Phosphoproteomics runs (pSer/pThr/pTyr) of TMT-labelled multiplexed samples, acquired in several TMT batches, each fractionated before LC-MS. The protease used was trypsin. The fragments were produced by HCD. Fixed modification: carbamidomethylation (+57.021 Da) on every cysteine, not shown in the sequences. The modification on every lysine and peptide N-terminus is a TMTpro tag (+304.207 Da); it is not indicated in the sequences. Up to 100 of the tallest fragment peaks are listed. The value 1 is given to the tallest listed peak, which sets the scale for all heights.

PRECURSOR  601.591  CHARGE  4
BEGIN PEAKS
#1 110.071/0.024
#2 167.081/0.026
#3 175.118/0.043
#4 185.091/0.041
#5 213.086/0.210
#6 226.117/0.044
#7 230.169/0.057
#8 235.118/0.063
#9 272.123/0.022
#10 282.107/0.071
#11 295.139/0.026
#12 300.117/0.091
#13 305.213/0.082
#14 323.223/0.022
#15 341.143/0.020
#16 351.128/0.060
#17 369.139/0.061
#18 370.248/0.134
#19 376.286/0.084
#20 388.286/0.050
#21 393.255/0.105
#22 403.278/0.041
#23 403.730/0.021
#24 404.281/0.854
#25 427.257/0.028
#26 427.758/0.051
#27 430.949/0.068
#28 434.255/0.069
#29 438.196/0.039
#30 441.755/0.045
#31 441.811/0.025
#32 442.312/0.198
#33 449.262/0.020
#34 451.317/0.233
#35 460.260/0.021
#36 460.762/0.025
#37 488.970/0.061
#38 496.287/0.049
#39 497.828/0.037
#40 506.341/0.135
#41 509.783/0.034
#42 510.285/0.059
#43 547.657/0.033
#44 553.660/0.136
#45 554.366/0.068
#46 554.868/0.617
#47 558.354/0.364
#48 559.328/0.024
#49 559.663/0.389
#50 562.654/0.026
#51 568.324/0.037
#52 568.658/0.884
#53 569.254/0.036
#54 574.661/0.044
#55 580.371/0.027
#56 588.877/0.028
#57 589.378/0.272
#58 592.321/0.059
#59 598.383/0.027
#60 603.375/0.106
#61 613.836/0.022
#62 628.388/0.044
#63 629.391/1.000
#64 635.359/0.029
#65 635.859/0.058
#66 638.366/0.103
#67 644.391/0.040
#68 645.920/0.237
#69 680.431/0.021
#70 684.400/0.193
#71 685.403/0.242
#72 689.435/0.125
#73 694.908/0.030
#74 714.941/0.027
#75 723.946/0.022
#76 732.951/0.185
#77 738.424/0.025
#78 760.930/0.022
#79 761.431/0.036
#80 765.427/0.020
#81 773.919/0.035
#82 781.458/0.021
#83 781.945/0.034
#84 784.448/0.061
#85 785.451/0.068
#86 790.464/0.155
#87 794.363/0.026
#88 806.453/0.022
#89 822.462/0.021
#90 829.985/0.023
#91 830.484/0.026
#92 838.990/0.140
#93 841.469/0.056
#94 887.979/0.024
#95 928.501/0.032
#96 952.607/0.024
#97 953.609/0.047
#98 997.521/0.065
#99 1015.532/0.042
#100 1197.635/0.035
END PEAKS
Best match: VPGAPDSSLS[Phospho]PQKK
Estimated confidence: confident
Other contenders: none close
Molecular formula: C85[13C]21H179N20[15N]6O33P | Calculated monoisotopic mass: 2402.3392 Da | Explained intensity: 58% | Bond coverage: 11 of 13 | Neutral mass: 2402.335 Da | Order not shown by the fragments: P2-G3, P5-D6
Peak annotations:
* 185.09 = int PD-CO
* 213.09 = int PD
* 226.12 = int PQ
* 282.11 = int PDS-H2O
* 300.12 = int PDS
* 305.21 = whole tag
* 341.14 = int GAPD
* 370.25 = y4+++
* 376.29 = a1+
* 404.28 = b1+
* 438.20 = int PGAPD
* 442.31 = y2++
* 451.32 = y1+
* 497.83 = y3-NH3++
* 506.34 = y3++
* 554.87 = y4++
* 558.35 = b3+
* 589.38 = y5-H3PO4++
* 592.32 = y10+++
* 629.39 = b4+
* 638.37 = y5++
* 645.92 = y6-H3PO4++
* 689.44 = y7-H3PO4++
* 694.91 = y6++
* 732.95 = y8-H3PO4++
* 738.42 = y7++
* 781.95 = y8++
* 790.46 = y9-H3PO4++
* 838.99 = y10-H3PO4++
* 841.47 = b6+
* 887.98 = y10++
* 928.50 = b7+
* 997.52 = b8-H2O+
* 1015.53 = b8+
* 1197.64 = b10-H3PO4+